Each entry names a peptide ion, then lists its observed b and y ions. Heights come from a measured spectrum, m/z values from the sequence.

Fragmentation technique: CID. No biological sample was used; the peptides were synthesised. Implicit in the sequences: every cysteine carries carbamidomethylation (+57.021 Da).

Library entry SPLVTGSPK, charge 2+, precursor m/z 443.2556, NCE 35
{147.11, 1} "y1+" | {185.09, 20} "b2+" | {244.17, 6} "y2+" | {245.14, 1} "y5++" | {294.67, 1} "y6++" |
{298.18, 33} "b3+" | {331.20, 6} "y3+" | {351.21, 10} "y7++" | {388.22, 19} "y4+" | {397.24, 31} "b4+" |
{399.74, 47} "y8++" | {489.27, 100} "y5+" | {498.29, 10} "b5+" | {555.31, 3} "b6+" | {588.34, 64} "y6+" |
{642.35, 3} "b7+" | {701.42, 46} "y7+" | {739.40, 1} "b8+" | {798.47, 1} "y8+"

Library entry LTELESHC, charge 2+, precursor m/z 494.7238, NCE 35
{179.05, 5} "y1+" | {215.14, 27} "b2+" | {266.59, 1} "y4++" | {316.11, 5} "y2+" | {323.14, 1} "y5++" |
{344.18, 11} "b3+" | {387.66, 4} "y6++" | {403.14, 28} "y3+" | {405.70, 1} "b7++" | {438.18, 7} "y7++" |
{457.27, 15} "b4+" | {532.18, 40} "y4+" | {586.31, 10} "b5+" | {645.27, 43} "y5+" | {673.34, 1} "b6+" |
{774.31, 100} "y6+" | {810.40, 12} "b7+" | {875.36, 15} "y7+"

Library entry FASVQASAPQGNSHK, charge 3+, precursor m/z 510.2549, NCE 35
{147.11, 1} "y1+" | {186.11, 1} "y3++" | {219.11, 10} "b2+" | {243.13, 1} "y4++" | {271.64, 1} "y5++" |
{284.17, 1} "y2+" | {306.14, 2} "b3+" | {335.67, 1} "y6++" | {371.20, 1} "y3+" | {384.19, 11} "y7++" |
{405.21, 1} "b4+" | {419.71, 2} "y8++" | {463.23, 5} "y9++" | {485.25, 1} "y4+" | {498.75, 16} "y10++" |
{533.27, 1} "b5+" | {542.27, 2} "y5+" | {562.78, 19} "y11++" | {604.31, 1} "b6+" | {612.31, 9} "y12++" |
{655.83, 100} "y13++" | {691.34, 12} "b7+" | {691.34, 12} "y14++" | {691.83, 12} "b14++" | {762.38, 1} "b8+" |
{767.38, 4} "y7+" | {838.42, 1} "y8+" | {859.43, 1} "b9+" | {925.45, 1} "y9+" | {996.49, 1} "y10+"

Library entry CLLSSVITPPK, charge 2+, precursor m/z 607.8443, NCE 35
{244.17, 11} "y2+" | {274.12, 38} "b2+" | {278.18, 1} "y5++" | {341.22, 100} "y3+" | {371.23, 3} "y7++" |
{387.21, 52} "b3+" | {442.27, 45} "y4+" | {471.29, 6} "y9++" | {474.24, 14} "b4+" | {555.35, 21} "y5+" |
{561.27, 10} "b5+" | {654.42, 12} "y6+" | {660.34, 8} "b6+" | {741.45, 23} "y7+" | {773.42, 18} "b7+" |
{828.48, 84} "y8+" | {874.47, 38} "b8+" | {941.57, 96} "y9+" | {971.52, 5} "b9+" | {1054.65, 1} "y10+" |
{1068.58, 5} "b10+"

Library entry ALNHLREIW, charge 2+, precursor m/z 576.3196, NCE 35
{185.13, 2} "b2+" | {205.10, 8} "y1+" | {275.16, 1} "b5++" | {299.17, 1} "b3+" | {302.17, 1} "y4++" |
{318.18, 3} "y2+" | {353.21, 2} "b6++" | {417.73, 55} "b7++" | {427.24, 9} "y6++" | {436.23, 6} "b4+" |
{447.22, 1} "y3+" | {474.27, 100} "b8++" | {484.26, 33} "y7++" | {540.80, 3} "y8++" | {549.31, 9} "b5+" |
{603.32, 15} "y4+" | {705.42, 4} "b6+" | {716.41, 18} "y5+" | {834.46, 12} "b7+" | {853.47, 12} "y6+" |
{947.54, 18} "b8+" | {967.51, 7} "y7+"

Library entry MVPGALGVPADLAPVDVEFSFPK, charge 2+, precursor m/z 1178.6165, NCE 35
{391.23, 1} "y3+" | {456.23, 1} "b5+" | {478.27, 1} "y4+" | {569.31, 3} "b6+" | {625.33, 2} "y5+" |
{626.33, 10} "b7+" | {725.40, 40} "b8+" | {732.37, 1} "y13++" | {754.38, 2} "y6+" | {767.89, 1} "y14++" |
{822.45, 1} "b9+" | {853.45, 3} "y7+" | {865.95, 1} "y16++" | {893.49, 1} "b10+" | {894.46, 1} "y17++" |
{951.01, 2} "y18++" | {968.47, 2} "y8+" | {986.52, 1} "y19++" | {1008.52, 1} "b11+" | {1067.54, 1} "y9+" |
{1121.60, 5} "b12+" | {1164.59, 12} "y10+" | {1192.64, 3} "b13+" | {1235.63, 7} "y11+" | {1348.71, 4} "y12+" |
{1388.76, 1} "b15+" | {1463.74, 1} "y13+" | {1503.79, 1} "b16+" | {1534.78, 1} "y14+" | {1602.86, 2} "b17+" |
{1631.83, 100} "y15+" | {1730.90, 2} "y16+" | {1731.90, 3} "b18+" | {1787.92, 7} "y17+" | {1878.97, 1} "b19+" |
{1901.01, 1} "y18+" | {1966.00, 1} "b20+"

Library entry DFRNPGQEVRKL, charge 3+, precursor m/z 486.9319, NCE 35
{258.19, 13} "y4++" | {260.20, 4} "y2+" | {263.10, 6} "b2+" | {267.13, 1} "b4++" | {322.71, 7} "y5++" |
{344.16, 43} "b6++" | {386.74, 15} "y6++" | {408.19, 29} "b7++" | {415.25, 4} "y7++" | {416.30, 21} "y3+" |
{419.20, 7} "b3+" | {463.77, 45} "y8++" | {472.71, 14} "b8++" | {515.37, 51} "y4+" | {520.80, 6} "y9++" |
{522.25, 3} "b9++" | {533.25, 62} "b4+" | {598.85, 56} "y10++" | {600.30, 20} "b10++" | {630.30, 1} "b5+" |
{644.41, 100} "y5+" | {664.35, 58} "b11++" | {672.38, 7} "y11++" | {687.32, 36} "b6+" | {772.47, 39} "y6+" |
{815.38, 12} "b7+" | {829.49, 7} "y7+" | {926.54, 1} "y8+" | {944.42, 6} "b8+"

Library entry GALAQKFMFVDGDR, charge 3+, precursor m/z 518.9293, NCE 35
{175.12, 7} "y1+" | {242.15, 16} "b3+" | {281.14, 17} "y5++" | {285.17, 6} "b6++" | {290.15, 2} "y2+" |
{313.19, 11} "b4+" | {347.17, 15} "y3+" | {354.67, 24} "y6++" | {358.71, 3} "b7++" | {420.19, 10} "y7++" |
{424.23, 26} "b8++" | {441.25, 50} "b5+" | {462.19, 100} "y4+" | {493.72, 14} "y8++" | {497.76, 54} "b9++" |
{547.30, 68} "b10++" | {557.77, 12} "y9++" | {561.26, 42} "y5+" | {569.34, 18} "b6+" | {604.81, 34} "b11++" |
{621.80, 41} "y10++" | {633.32, 11} "b12++" | {657.32, 74} "y11++" | {690.83, 5} "b13++" | {708.33, 30} "y6+" |
{713.86, 20} "y12++" | {716.41, 5} "b7+" | {749.38, 14} "y13++" | {839.37, 4} "y7+" | {847.45, 18} "b8+" |
{994.52, 13} "b9+"

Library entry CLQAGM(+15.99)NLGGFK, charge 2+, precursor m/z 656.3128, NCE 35
{274.12, 26} "b2+" | {294.18, 4} "y2+" | {318.18, 1} "y6++" | {351.20, 9} "y3+" | {402.18, 44} "b3+" |
{408.22, 28} "y4+" | {420.21, 1} "y8++" | {473.22, 29} "b4+" | {519.76, 23} "y10++" | {521.31, 11} "y5+" |
{530.24, 7} "b5+" | {576.30, 5} "y11++" | {635.35, 22} "y6+" | {677.27, 11} "b6+" | {782.39, 10} "y7+" |
{791.32, 6} "b7+" | {839.41, 77} "y8+" | {904.40, 16} "b8+" | {910.45, 100} "y9+" | {961.42, 6} "b9+" |
{1018.44, 3} "b10+" | {1038.50, 63} "y10+" | {1151.59, 1} "y11+" | {1165.51, 14} "b11+"

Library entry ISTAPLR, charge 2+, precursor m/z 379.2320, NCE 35
{175.12, 3} "y1+" | {201.12, 42} "b2+" | {228.65, 1} "y4++" | {279.17, 6} "y5++" | {288.20, 1} "y2+" |
{302.17, 3} "b3+" | {322.69, 2} "y6++" | {373.21, 4} "b4+" | {385.26, 28} "y3+" | {456.29, 16} "y4+" |
{470.26, 1} "b5+" | {557.34, 100} "y5+" | {583.34, 2} "b6+" | {644.37, 18} "y6+"